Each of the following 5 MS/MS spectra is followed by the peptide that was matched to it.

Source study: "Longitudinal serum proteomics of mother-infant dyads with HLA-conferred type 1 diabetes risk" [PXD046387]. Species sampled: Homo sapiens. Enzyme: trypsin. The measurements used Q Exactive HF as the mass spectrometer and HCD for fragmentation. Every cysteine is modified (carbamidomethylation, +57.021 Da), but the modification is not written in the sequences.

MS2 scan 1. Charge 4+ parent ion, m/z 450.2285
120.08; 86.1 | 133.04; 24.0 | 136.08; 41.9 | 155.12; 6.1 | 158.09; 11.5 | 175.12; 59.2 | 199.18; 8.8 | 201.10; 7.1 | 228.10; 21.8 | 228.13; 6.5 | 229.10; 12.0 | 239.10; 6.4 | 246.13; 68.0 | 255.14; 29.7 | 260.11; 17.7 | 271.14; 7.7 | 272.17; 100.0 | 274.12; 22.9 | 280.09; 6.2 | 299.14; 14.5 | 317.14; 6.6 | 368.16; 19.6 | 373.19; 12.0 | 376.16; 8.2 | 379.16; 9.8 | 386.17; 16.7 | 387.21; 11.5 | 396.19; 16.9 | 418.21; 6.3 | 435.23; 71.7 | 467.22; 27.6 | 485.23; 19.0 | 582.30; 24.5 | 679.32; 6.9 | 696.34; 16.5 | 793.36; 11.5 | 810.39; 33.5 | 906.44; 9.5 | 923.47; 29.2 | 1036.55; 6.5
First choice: SGTASVVCLLNNFYPR [0.99]
Formula: C79H124N22O24S
Matched intensity: 85%
Order taken from the database: S1-A4, S5-C8
Matched peaks:
| m/z | ion |
|---|---|
| 272.17 | y2 |
| 120.08 | imm. F |
| 435.23 | y3 |
| 246.13 | int CL-CO |
| 175.12 | y1 |
| 136.08 | imm. Y |
| 810.39 | y6 |
| 255.14 | y2-NH3 |
| 923.47 | y7 |
| 582.30 | y4 |
| 133.04 | imm. C(cam) |
| 274.12 | int CL |
| 228.10 | b3-H2O |
| 485.23 | b6-H2O |
| 260.11 | int VC |
| 386.17 | b5-H2O |
| 696.34 | y5 |
| 299.14 | b4-H2O |
| 373.19 | int VCL |
| 793.36 | y6-NH3 |
| 158.09 | y1-NH3 |
| 906.44 | y7-NH3 |
| 376.16 | int NNF |
| 679.32 | y5-NH3 |
| 317.14 | b4 |
| 228.13 | int LN |
| 1036.55 | y8 |
| 418.21 | y3-NH3 |

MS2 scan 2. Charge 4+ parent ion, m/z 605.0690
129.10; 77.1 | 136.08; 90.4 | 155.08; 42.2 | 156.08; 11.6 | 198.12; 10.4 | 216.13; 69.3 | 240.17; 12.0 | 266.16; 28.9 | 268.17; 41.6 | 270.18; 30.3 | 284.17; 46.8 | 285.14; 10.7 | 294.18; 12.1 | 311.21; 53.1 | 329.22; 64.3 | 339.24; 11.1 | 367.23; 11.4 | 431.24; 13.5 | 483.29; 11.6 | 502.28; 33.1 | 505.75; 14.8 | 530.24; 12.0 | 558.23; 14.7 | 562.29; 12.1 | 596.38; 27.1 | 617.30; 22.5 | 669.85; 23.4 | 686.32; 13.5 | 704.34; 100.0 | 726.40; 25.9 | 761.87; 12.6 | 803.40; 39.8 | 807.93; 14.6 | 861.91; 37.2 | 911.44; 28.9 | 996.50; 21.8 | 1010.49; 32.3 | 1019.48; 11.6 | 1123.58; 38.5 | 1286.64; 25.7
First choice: SKLPGIVAEGRDDLYVSDAFHK [0.99]
Formula: C108H169N29O34
Matched intensity: 84%
Order taken from the database: S1-K2, A8-E9, G10-D13, H21-K22
Matched peaks:
| m/z | ion |
|---|---|
| 704.34 | y6 |
| 136.08 | imm. Y |
| 129.10 | y1-H2O |
| 216.13 | b2 |
| 329.22 | b3 |
| 311.21 | b3-H2O |
| 284.17 | y2 |
| 155.08 | int PG |
| 268.17 | int LPG |
| 803.40 | y7 |
| 861.91 | y15²⁺ |
| 502.28 | y4 |
| 270.18 | int GIV |
| 266.16 | y2-H2O |
| 911.44 | y16²⁺ |
| 596.38 | b6 |
| 726.40 | b14²⁺ |
| 669.85 | b13²⁺ |
| 617.30 | y5 |
| 996.50 | y18²⁺ |
| 807.93 | b15²⁺ |
| 431.24 | y3 |
| 686.32 | y6-H2O |
| 761.87 | y13²⁺ |
| 483.29 | b5 |
| 367.23 | int PGIV |
| 339.24 | int KLP |
| 285.14 | int FH |
| 198.12 | b2-H2O |

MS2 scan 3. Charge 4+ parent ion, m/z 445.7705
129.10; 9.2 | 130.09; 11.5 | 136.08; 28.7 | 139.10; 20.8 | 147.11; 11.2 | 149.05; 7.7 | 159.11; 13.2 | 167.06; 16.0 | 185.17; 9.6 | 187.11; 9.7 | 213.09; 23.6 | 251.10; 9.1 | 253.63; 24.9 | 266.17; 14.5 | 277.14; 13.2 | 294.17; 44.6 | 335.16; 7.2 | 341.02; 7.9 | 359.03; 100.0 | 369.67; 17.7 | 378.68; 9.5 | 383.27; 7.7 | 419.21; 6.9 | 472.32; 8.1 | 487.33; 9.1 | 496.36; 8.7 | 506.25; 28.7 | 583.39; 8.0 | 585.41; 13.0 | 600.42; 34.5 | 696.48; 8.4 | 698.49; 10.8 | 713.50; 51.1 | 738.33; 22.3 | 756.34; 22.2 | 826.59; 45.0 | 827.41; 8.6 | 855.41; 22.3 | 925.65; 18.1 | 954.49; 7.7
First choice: RHPDYSVVLLLRLAK [0.99]
Formula: C82H138N24O20
Matched intensity: 72%
Order taken from the database: R1-H2, P3-D4, R12-A14
Matched peaks:
| m/z | ion |
|---|---|
| 713.50 | y6 |
| 826.59 | y7 |
| 294.17 | b2 |
| 600.42 | y5 |
| 136.08 | imm. Y |
| 506.25 | b4 |
| 253.63 | b4²⁺ |
| 213.09 | int PD |
| 738.33 | b6-H2O |
| 855.41 | b7 |
| 756.34 | b6 |
| 925.65 | y8 |
| 369.67 | b6-H2O²⁺ |
| 266.17 | a2 |
| 277.14 | b2-NH3 |
| 130.09 | y1-NH3 |
| 147.11 | y1 |
| 187.11 | b3-H2O²⁺ |
| 378.68 | b6²⁺ |
| 129.10 | y1-H2O |
| 251.10 | int YS |
| 487.33 | y4 |
| 496.36 | int LLLR |
| 827.41 | a7 |
| 696.48 | y6-NH3 |
| 583.39 | y5-NH3 |
| 954.49 | b8 |
| 383.27 | int LLR |
| 335.16 | b5²⁺ |
| 419.21 | b7-H2O²⁺ |

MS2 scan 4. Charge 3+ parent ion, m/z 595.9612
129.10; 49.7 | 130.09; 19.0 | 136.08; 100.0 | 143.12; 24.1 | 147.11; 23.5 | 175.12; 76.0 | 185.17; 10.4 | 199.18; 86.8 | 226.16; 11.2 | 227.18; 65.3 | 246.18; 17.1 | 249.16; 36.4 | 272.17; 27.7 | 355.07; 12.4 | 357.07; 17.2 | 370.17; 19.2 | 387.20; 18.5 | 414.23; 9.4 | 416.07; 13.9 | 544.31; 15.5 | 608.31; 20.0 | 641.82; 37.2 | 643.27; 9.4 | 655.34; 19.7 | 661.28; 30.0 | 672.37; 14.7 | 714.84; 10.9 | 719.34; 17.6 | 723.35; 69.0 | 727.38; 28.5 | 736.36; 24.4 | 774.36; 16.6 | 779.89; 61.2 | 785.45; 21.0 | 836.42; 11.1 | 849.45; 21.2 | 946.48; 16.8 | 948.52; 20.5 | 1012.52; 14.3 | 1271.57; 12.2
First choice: DDSKNTLYLQM[+15.9949]NSLK [0.90]
Formula: C75H124N20O28S
Matched intensity: 37%
Order taken from the database: D1-T6, M11-L14
Matched peaks:
| m/z | ion |
|---|---|
| 136.08 | imm. Y |
| 129.10 | y1-H2O |
| 661.28 | b6 |
| 736.36 | y6 |
| 147.11 | y1 |
| 849.45 | y7 |
| 785.45 | y7-CH4SO |
| 948.52 | y8-CH4SO |
| 608.31 | y5 |
| 130.09 | y1-NH3 |
| 719.34 | y6-NH3 |
| 774.36 | b7 |
| 544.31 | y5-CH4SO |
| 672.37 | y6-CH4SO |
| 1012.52 | y8 |
| 643.27 | b6-H2O |

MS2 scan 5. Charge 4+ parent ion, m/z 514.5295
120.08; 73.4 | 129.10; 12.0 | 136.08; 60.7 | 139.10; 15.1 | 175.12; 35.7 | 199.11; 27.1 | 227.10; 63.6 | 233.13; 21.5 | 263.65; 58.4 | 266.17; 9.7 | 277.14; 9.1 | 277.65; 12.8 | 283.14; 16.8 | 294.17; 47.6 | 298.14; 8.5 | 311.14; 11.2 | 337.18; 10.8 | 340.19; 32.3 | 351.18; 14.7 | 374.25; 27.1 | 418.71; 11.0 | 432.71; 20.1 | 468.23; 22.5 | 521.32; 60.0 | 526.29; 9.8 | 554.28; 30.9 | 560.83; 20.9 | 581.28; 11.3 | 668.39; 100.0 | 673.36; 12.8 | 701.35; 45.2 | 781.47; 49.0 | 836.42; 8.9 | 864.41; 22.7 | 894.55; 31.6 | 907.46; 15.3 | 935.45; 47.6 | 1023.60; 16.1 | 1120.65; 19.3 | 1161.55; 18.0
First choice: RHPYFYAPELLFFAKR [0.99]
Formula: C102H143N25O21
Matched intensity: 89%
Order taken from the database: R1-H2, P3-Y4, A14-K15
Matched peaks:
| m/z | ion |
|---|---|
| 668.39 | y5 |
| 120.08 | imm. F |
| 227.10 | int PE |
| 136.08 | imm. Y |
| 521.32 | y4 |
| 781.47 | y6 |
| 935.45 | b7 |
| 294.17 | b2 |
| 701.35 | b5 |
| 175.12 | y1 |
| 340.19 | int PEL |
| 894.55 | y7 |
| 554.28 | b4 |
| 199.11 | int PE-CO |
| 374.25 | y3 |
| 864.41 | b6 |
| 468.23 | b7²⁺ |
| 560.83 | y9²⁺ |
| 432.71 | b6²⁺ |
| 1120.65 | y9 |
| 1161.55 | b9 |
| 283.14 | int YF-CO |
| 1023.60 | y8 |
| 907.46 | a7 |
| 351.18 | b5²⁺ |
| 673.36 | a5 |
| 277.65 | b4²⁺ |
| 581.28 | b9²⁺ |
| 311.14 | int YF |
| 526.29 | a4 |
| 266.17 | a2 |
| 277.14 | b2-NH3 |
| 836.42 | a6 |
| 298.14 | int APE |